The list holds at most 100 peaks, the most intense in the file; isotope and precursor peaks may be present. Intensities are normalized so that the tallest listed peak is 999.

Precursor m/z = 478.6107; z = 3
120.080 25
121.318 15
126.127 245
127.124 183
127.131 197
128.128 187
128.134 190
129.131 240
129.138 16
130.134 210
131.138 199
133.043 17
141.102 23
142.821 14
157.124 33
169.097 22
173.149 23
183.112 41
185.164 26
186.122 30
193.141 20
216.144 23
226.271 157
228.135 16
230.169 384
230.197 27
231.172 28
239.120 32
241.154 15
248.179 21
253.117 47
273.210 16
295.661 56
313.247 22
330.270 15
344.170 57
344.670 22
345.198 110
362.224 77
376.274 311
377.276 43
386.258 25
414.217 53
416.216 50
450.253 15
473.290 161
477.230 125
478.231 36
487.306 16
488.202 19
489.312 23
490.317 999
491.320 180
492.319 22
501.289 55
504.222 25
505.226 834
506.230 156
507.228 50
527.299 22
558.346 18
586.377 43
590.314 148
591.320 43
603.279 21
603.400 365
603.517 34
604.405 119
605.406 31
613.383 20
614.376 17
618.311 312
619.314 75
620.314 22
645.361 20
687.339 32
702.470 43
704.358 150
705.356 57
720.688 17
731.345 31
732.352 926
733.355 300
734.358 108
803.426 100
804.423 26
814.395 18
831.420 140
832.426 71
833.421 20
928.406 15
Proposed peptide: [+229.1629]-DC[+57.0215]LNVLNK[+229.1629] (almost certain, 99%)
Chemical formula: C56[13C]8H110N14[15N]2O18S | Monoisotopic mass: 1432.8114 Da | Mass error: -0.8 ppm | Species: Homo sapiens | Neutral mass: 1432.810 Da
Peaks accounted for: 126.13 -> tag reporter, 127.12 -> tag reporter, 127.13 -> tag reporter, 128.13 -> tag reporter, 128.13 -> tag reporter, 129.13 -> tag reporter, 129.14 -> tag reporter, 130.13 -> tag reporter, 131.14 -> tag reporter, 133.04 -> imm C(cam), 228.14 -> int. LN, 230.17 -> cleaved tag, 231.17 -> cleaved tag isotope, 345.20 -> b1, 376.27 -> y1, 377.28 -> y1 isotope, 473.29 -> y2-17, 490.32 -> y2, 491.32 -> y2 isotope, 492.32 -> y2 2nd isotope, 505.23 -> b2, 506.23 -> b2 isotope, 586.38 -> y3-17, 590.31 -> a3, 591.32 -> a3 isotope, 603.40 -> y3, 604.41 -> y3 isotope, 605.41 -> y3 2nd isotope, 618.31 -> b3, 619.31 -> b3 isotope, 620.31 -> b3 2nd isotope, 702.47 -> y4, 704.36 -> a4, 705.36 -> a4 isotope, 732.35 -> b4, 733.36 -> b4 isotope, 734.36 -> b4 2nd isotope, 803.43 -> a5, 804.42 -> a5 isotope, 814.40 -> b5-17, 831.42 -> b5, 832.43 -> b5 isotope

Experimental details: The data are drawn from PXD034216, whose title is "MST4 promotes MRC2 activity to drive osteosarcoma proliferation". Sample source (organism): Homo sapiens. Enzyme used for proteolysis: trypsin. Spectra from Orbitrap Fusion, fragmentation method HCD.